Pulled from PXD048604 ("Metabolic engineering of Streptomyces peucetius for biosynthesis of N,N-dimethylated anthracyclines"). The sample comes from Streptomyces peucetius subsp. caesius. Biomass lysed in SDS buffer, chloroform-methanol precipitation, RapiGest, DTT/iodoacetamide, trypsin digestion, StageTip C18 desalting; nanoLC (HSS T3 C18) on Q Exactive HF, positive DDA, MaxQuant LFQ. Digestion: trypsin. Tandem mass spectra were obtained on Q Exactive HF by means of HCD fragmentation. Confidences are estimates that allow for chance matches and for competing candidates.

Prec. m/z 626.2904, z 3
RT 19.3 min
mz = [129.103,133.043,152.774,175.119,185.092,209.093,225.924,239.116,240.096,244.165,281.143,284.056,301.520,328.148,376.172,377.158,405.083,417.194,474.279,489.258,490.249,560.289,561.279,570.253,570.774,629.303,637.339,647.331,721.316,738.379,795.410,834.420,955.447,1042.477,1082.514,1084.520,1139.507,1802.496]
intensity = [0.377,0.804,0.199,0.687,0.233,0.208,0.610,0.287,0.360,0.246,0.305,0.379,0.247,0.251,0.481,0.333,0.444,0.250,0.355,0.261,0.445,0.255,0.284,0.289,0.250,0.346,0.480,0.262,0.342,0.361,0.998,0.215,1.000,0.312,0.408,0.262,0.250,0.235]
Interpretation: QQHIAC(cam)PSC(cam)GTYNK(cam)R [75%]
Assignments: 955.45 [y7]; 795.41 [y6]; 133.04 [Imm-C(cam)]; 175.12 [y1]; 376.17 [b3-H2O]; 637.34 [y4]; 490.25 [b4-NH3]; 738.38 [y5]; 240.10 [b2-NH3]; 474.28 [y3]; 721.32 [b6-NH3]; 377.16 [b3-NH3]; 1042.48 [y8]; 281.14 [b5-NH3^2]; 239.12 [b2-H2O]; 561.28 [b5-NH3]; 489.26 [b4-H2O]; 560.29 [b5-H2O]; 1139.51 [y9]; 185.09 [internal PS]